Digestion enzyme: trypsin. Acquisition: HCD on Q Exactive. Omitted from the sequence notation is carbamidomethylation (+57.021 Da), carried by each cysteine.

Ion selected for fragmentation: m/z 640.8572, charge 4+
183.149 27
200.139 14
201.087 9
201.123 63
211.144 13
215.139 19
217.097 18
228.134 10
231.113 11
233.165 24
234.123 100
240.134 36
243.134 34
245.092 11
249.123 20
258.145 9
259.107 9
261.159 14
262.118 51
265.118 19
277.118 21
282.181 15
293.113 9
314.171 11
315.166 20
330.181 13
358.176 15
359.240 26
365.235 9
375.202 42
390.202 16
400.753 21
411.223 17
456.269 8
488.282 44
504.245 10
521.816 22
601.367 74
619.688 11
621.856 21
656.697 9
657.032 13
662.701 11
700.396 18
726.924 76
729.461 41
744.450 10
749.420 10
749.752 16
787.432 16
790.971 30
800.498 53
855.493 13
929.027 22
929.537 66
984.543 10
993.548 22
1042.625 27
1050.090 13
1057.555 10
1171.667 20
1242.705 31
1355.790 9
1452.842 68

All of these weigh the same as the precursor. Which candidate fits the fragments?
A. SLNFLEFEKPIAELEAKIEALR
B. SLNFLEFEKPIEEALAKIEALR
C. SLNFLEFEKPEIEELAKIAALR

A.

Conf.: very strong
Matched peaks: {"PI-CO internal": 183.149, "AK internal": 200.139, "AE internal": 201.087, "b2": 201.123, "PI internal": 211.144, "LE-CO internal": 215.139, "LN internal": 228.134, "FL-CO internal": 233.165, "NF-CO internal": 234.123, "EK-H2O internal": 240.134, "LE internal": 243.134, "EF-CO internal": 249.123, "EK internal": 258.145, "EF-H2O internal": 259.107, "FL internal": 261.159, "NF internal": 262.118, "EF internal": 277.118, "PIA internal": 282.181, "IAE internal": 314.171, "b3": 315.166, "y3": 359.240, "y6^2": 365.235, "LNF internal": 375.202, "FLE internal": 390.202, "y7^2": 400.753, "PIAE internal": 411.223, "y8-H2O^2": 456.269, "y4": 488.282, "NFLE internal": 504.245, "y9^2": 521.816, "y5": 601.367, "y16^3": 619.688, "y11^2": 621.856, "y17^3": 662.701, "y18^3": 700.396, "y13^2": 726.924, "y6": 729.461, "y19^3": 749.420, "y19^3 iso1": 749.752, "y20^3": 787.432, "y14^2": 790.971, "y7": 800.498, "y15^2": 855.493, "y16^2": 929.027, "y8": 929.537, "y17-H2O^2": 984.543, "y17^2": 993.548, "y9": 1042.625, "y18^2": 1050.090, "y10": 1171.667, "y11": 1242.705, "y12": 1355.790, "y13": 1452.842}